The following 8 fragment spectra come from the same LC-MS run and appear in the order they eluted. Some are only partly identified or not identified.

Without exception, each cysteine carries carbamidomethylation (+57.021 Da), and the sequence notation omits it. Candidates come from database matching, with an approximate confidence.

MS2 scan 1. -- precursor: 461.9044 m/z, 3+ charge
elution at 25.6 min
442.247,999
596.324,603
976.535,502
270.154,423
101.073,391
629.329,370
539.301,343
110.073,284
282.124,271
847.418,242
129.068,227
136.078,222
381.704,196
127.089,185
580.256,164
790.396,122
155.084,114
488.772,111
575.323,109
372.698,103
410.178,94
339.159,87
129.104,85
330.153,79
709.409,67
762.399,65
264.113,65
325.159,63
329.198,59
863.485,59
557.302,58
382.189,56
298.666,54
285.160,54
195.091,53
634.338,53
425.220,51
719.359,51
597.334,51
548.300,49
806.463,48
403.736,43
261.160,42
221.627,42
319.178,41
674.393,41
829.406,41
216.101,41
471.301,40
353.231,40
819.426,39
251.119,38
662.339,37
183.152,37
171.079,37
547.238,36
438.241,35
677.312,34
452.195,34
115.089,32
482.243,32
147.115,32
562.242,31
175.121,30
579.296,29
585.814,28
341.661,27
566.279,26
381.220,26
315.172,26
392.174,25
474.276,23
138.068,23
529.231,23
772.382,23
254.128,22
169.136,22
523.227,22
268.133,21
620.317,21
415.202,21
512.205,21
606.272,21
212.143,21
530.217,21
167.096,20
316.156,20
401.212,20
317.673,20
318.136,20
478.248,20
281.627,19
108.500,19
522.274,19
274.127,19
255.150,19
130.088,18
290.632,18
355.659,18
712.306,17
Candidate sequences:
  [+43.0058]-HHQTYVTNVNK: long shot
Identified fragments: 101.073: immonium Q | 110.073: immonium H | 136.078: immonium Y | 575.323: y_5 | 129.104: y_1-H2O | 261.160: y_2 | 674.393: y_6 | 147.115: y_1 | 474.276: y_4 | 529.231: b_4-H2O | 530.217: b_4-NH3 | 318.136: b_2 | 274.127: b_4++ | 130.088: y_1-NH3 | 355.659: b_5++

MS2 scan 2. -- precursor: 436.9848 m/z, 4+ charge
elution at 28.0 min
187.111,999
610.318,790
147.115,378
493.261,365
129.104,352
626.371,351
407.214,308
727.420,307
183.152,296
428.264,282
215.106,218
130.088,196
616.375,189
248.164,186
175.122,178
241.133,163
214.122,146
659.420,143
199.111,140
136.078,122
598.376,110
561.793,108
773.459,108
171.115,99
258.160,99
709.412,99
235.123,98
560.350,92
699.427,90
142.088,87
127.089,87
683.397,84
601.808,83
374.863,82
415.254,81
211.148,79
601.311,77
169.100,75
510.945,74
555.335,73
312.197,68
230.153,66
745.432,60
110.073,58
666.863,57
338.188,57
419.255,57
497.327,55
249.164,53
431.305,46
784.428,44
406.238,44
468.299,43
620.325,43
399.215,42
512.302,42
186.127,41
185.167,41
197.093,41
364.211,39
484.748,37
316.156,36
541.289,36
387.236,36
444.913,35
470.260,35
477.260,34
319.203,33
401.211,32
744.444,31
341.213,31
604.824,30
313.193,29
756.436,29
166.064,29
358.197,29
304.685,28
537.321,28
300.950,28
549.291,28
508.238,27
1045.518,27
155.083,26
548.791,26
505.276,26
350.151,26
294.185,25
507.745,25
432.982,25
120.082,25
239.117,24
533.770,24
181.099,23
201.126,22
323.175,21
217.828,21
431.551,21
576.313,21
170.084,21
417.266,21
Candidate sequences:
  DVTPIPHN[+0.9840]GCRPPKR: very likely
Identified fragments: 187.111: a_2 | 610.318: y_10++ | 493.261: y_8++ | 407.214: y_10+++ | 215.106: b_2 | 175.122: y_1 | 561.793: y_9++ | 601.808: y_10-NH3++ | 374.863: y_9+++ | 510.945: y_13+++ | 312.197: int TPI | 110.073: immonium H | 666.863: y_11++ | 497.327: y_4 | 249.164: y_4++ | 197.093: b_2-H2O | 484.748: y_8-NH3++ | 316.156: b_3 | 444.913: y_11+++ | 477.260: y_12+++ | 358.197: y_12++++ | 350.151: int PHN[+0.9840] | 294.185: int TPI-H2O

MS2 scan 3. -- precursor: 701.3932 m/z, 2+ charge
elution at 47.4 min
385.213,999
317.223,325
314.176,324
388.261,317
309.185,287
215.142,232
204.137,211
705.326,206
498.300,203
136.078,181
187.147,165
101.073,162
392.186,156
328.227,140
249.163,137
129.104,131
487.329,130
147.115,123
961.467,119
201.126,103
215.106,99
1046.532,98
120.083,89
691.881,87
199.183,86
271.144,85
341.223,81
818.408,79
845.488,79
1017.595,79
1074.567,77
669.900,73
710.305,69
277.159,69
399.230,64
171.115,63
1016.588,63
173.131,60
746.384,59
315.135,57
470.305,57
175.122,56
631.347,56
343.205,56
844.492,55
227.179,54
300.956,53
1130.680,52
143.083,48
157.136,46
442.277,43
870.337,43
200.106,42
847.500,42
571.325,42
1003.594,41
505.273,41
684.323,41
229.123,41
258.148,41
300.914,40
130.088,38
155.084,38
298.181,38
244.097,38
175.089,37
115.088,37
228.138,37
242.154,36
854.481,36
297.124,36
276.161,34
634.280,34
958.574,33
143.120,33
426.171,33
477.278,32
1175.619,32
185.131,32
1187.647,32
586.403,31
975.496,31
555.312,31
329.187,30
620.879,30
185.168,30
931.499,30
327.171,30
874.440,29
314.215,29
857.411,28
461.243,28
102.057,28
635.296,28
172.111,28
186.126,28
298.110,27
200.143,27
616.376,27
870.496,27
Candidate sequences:
  TLLLSQN[+0.9840]GLAGEGK: very likely
Identified fragments: 215.142: b_2 | 204.137: y_2 | 187.147: a_2 | 101.073: immonium Q | 328.227: b_3 | 129.104: y_1-H2O | 147.115: y_1 | 961.467: y_10 | 1074.567: y_11 | 746.384: y_8 | 631.347: y_7 | 130.088: y_1-NH3 | 1187.647: y_12 | 874.440: y_9 | 857.411: y_9-NH3 | 461.243: y_5 | 102.057: immonium E | 186.126: y_2-H2O

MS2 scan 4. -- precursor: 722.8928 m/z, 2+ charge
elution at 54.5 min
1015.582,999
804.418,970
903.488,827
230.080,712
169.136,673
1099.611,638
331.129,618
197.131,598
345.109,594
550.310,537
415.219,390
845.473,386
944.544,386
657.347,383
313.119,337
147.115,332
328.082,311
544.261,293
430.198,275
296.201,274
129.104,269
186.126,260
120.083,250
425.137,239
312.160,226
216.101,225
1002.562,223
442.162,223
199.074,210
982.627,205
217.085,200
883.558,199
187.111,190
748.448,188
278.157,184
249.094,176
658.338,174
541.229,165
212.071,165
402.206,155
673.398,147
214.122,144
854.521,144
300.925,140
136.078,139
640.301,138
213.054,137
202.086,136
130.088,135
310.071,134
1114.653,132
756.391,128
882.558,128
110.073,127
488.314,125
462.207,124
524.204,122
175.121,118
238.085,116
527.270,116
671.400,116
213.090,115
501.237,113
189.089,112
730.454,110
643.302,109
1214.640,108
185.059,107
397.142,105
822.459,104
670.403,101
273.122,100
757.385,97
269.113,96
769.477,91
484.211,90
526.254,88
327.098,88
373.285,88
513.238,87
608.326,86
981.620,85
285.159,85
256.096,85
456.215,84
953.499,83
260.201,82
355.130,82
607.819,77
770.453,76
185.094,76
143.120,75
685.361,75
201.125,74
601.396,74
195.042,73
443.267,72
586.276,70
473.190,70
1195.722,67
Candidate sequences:
  N[+0.9840]TNVAVDEIDLIK: likely
  NTN[+0.9840]VAVDEIDLIK: long shot
The site of the modification is ambiguous.
Identified fragments (first sequence): 1015.582: y_9 | 331.129: b_3 | 845.473: y_7 | 944.544: y_8 | 313.119: b_3-H2O | 147.115: y_1 | 430.198: b_4 | 129.104: y_1-H2O | 199.074: b_2-H2O | 217.085: b_2 | 402.206: a_4 | 130.088: y_1-NH3 | 1114.653: y_10 | 488.314: y_4 | 501.237: b_5 | 189.089: a_2 | 484.211: b_5-NH3 | 373.285: y_3 | 285.159: int NVA | 260.201: y_2 | 601.396: y_5

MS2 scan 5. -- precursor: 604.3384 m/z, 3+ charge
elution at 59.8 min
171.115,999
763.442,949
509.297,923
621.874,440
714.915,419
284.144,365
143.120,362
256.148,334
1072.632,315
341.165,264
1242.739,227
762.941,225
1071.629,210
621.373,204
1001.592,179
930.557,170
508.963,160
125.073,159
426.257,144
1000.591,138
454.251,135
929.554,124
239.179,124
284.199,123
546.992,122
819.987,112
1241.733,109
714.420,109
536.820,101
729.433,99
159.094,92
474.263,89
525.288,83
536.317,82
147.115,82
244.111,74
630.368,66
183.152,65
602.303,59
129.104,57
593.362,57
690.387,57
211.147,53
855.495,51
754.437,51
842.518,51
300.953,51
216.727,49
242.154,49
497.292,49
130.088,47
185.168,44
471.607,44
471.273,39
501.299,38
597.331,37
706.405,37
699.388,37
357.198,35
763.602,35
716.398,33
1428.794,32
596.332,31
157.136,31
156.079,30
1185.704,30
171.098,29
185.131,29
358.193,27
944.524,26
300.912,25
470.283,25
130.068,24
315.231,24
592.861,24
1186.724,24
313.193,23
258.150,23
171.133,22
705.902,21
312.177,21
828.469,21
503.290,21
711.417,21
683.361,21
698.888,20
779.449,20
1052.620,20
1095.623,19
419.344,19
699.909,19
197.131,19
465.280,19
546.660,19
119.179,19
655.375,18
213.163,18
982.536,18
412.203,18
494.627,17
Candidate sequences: no peptide assigned

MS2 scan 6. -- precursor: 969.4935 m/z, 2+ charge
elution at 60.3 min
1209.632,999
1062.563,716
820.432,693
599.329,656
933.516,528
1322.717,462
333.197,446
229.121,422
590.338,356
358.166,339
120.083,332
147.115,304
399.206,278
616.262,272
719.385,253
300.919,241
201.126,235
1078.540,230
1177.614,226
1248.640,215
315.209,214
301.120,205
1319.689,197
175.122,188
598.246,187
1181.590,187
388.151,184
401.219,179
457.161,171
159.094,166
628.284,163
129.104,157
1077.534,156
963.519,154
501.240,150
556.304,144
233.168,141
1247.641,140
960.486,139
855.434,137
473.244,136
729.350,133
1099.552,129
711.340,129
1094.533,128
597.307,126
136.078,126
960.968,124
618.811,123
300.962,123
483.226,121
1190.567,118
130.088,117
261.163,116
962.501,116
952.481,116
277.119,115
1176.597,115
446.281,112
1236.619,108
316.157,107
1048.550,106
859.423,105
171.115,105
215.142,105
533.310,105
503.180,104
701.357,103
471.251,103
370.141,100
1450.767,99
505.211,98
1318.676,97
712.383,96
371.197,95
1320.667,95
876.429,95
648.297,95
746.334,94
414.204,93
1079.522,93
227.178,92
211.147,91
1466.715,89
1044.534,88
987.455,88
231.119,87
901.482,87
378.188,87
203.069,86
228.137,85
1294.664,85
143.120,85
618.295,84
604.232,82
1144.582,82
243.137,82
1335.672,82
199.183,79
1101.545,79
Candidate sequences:
  IDSN[+0.9840]GQLFEITEGSIWK: near certain
Identified fragments: 1209.632: y_10 | 1062.563: y_9 | 820.432: y_7 | 933.516: y_8 | 1322.717: y_11 | 333.197: y_2 | 229.121: b_2 | 590.338: y_5 | 120.083: immonium F | 147.115: y_1 | 616.262: b_6 | 719.385: y_6 | 201.126: a_2 | 301.120: int N[+0.9840]GQ | 388.151: int SN[+0.9840]GQ | 159.094: immonium W | 129.104: y_1-H2O | 233.168: int LF-CO | 960.486: prec-H2O++ | 855.434: y_15++ | 729.350: b_7 | 711.340: b_7-H2O | 130.088: y_1-NH3 | 261.163: int LF | 277.119: int FE | 446.281: y_3 | 316.157: b_3 | 215.142: int IT | 533.310: y_4 | 701.357: a_7 | 1450.767: y_12 | 876.429: b_8 | 414.204: int N[+0.9840]GQL | 987.455: b_9-H2O | 203.069: int DS | 243.137: int EI

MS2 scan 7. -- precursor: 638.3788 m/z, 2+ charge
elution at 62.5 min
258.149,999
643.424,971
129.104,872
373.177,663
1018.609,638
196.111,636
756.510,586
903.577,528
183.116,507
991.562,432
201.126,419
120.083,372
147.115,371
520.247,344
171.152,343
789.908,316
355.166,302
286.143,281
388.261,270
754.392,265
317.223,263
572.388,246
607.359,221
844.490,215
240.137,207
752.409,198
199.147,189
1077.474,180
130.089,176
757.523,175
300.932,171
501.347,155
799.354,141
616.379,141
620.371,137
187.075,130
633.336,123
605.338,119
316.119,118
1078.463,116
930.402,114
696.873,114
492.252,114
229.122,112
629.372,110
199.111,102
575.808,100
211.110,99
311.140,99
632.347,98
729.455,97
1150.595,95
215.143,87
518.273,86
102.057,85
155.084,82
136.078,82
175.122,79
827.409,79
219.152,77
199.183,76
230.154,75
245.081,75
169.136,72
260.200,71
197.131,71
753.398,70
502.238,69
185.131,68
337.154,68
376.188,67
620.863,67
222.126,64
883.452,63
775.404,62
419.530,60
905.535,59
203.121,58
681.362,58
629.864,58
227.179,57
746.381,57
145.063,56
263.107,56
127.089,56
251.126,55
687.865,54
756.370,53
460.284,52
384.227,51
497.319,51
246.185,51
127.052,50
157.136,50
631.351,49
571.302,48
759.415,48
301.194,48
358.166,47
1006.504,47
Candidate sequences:
  [+27.9949]-TKDFIAALAGLK: toss-up
  TK[+27.9949]DFIAALAGLK: long shot
  T[+27.9949]KDFIAALAGLK: long shot
The site of the modification is ambiguous.
Identified fragments (first sequence): 258.149: b_2 | 643.424: y_7 | 129.104: y_1-H2O | 373.177: b_3 | 1018.609: y_10 | 756.510: y_8 | 903.577: y_9 | 120.083: immonium F | 147.115: y_1 | 520.247: b_4 | 355.166: b_3-H2O | 388.261: y_4 | 317.223: y_3 | 572.388: y_6 | 240.137: b_2-H2O | 130.089: y_1-NH3 | 501.347: y_5 | 633.336: b_5 | 605.338: a_5 | 492.252: a_4 | 629.372: prec-H2O++ | 102.057: a_1 | 230.154: a_2 | 260.200: y_2 | 502.238: b_4-H2O | 185.131: int IA | 775.404: b_7 | 629.864: prec-NH3++ | 263.107: int DF | 157.136: int IA-CO

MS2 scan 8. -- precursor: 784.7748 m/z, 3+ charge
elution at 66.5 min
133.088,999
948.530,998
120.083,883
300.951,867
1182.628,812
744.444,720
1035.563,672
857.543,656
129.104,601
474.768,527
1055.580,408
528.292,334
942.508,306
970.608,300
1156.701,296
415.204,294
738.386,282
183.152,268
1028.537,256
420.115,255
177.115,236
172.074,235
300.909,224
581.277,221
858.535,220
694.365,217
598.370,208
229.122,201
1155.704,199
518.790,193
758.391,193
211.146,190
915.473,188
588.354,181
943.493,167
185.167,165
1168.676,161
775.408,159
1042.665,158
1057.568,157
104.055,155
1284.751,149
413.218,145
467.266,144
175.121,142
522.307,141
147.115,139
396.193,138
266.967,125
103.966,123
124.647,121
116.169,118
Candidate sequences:
  KSPATISEQLLFSPITDIFSR isolated at M+2: very likely
Identified fragments: 948.530: y_8 | 120.083: immonium F | 1182.628: y_10 | 1035.563: y_9 | 474.768: y_8++ | 1055.580: b_10 | 528.292: b_10++ | 942.508: b_9 | 738.386: y_6 | 598.370: b_6 | 1168.676: b_11 | 467.266: b_5-H2O | 175.121: y_1 | 522.307: y_4

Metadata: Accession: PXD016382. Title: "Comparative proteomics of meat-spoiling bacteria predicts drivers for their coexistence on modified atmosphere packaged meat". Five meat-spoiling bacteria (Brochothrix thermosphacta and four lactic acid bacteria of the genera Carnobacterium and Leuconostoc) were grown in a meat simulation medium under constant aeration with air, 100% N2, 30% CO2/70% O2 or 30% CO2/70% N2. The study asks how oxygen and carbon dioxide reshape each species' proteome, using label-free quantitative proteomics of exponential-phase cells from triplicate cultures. Proteolysis: trypsin. Precursors were fragmented using HCD; instrument: Q Exactive HF-X.